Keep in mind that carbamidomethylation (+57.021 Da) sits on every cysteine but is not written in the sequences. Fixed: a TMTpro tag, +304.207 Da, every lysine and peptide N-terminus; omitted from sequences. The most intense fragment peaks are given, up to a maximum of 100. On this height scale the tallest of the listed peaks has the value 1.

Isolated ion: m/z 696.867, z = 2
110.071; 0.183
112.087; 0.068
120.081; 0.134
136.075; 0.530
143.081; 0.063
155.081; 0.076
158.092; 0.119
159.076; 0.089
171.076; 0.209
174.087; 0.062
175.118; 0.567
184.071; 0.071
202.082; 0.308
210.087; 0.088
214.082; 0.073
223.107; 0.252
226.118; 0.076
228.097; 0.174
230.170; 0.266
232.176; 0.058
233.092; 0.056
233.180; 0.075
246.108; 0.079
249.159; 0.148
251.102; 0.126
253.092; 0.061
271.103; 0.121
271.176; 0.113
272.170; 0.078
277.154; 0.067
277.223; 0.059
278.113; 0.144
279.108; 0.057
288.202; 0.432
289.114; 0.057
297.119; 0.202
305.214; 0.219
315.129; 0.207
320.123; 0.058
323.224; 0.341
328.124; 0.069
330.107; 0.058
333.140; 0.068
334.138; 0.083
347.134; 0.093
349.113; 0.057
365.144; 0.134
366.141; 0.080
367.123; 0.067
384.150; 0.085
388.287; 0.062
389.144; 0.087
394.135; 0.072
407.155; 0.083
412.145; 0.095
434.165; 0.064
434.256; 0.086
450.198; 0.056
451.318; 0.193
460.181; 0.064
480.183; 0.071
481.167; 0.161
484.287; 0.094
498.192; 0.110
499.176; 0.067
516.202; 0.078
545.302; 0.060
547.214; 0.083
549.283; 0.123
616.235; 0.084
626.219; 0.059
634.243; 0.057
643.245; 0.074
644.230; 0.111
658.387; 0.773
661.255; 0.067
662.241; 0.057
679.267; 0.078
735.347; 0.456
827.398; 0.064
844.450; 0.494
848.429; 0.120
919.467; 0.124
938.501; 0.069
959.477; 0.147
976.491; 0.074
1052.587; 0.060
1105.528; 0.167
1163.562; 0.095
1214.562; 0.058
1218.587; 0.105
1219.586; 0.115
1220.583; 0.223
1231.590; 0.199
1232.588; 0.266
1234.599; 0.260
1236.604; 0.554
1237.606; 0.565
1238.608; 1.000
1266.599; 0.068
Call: EN[+0.9840]ADLAGELR (99%)
PTMs: deamidation on N2
Elemental formula: C52[13C]7H98N14[15N]2O22
Source protein: Myosin-11 (MYH11, P35749)
Location: 1232-1241
Precursor neutral mass: 1391.719 Da
Interpreted peaks:
| m/z | ion |
|---|---|
| 112.087 | Imm-R-NH3 |
| 158.092 | y1-NH3+ |
| 175.118 | y1+ |
| 271.176 | y2-NH3+ |
| 288.202 | y2+ |
| 305.214 | intact tag |
| 434.256 | b1+ |
| 545.302 | y5+ |
| 549.283 | b2+ |
| 658.387 | y6+ |
| 735.347 | b4+ |
| 844.450 | y8+ |
| 848.429 | b5+ |
| 919.467 | b6+ |
| 959.477 | y9+ |
| 976.491 | b7+ |
| 1105.528 | b8+ |

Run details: Derived from Homo sapiens. Protein digestion was performed with trypsin. Mass spectrometer Orbitrap Exploris 480, fragmentation HCD.